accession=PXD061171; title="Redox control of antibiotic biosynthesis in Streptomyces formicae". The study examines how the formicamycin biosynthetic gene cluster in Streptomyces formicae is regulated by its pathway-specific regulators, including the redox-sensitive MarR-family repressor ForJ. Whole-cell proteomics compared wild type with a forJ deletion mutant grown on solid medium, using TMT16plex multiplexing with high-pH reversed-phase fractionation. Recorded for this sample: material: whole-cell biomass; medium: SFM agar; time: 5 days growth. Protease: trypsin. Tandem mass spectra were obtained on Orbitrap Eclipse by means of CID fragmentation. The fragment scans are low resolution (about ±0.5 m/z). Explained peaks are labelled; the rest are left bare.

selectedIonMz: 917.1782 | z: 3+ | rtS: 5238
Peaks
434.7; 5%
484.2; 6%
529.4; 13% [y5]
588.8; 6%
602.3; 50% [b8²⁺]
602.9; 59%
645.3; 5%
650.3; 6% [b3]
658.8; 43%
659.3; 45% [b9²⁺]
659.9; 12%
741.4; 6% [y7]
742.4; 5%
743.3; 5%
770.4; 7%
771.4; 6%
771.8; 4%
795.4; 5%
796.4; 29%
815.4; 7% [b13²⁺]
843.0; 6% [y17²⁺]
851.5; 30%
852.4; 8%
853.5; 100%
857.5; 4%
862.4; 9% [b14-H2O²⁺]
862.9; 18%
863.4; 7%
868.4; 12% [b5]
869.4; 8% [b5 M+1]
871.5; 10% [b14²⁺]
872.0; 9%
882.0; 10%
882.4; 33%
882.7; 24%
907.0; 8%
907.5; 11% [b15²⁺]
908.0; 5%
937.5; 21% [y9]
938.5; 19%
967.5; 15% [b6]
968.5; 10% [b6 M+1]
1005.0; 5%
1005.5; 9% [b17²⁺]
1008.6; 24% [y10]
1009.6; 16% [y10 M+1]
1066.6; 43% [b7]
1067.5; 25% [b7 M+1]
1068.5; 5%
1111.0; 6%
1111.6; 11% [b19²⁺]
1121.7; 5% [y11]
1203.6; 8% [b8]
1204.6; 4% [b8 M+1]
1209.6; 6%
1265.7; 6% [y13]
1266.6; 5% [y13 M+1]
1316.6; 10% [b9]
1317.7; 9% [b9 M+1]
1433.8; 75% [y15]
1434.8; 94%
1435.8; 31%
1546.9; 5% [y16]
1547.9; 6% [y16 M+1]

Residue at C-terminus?
Arginine (R)

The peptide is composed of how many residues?
Length: 24 residues.

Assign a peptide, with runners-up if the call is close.
* (+304.21)-TDEFAVVHLPAGSIAPVPDGVVVR, confident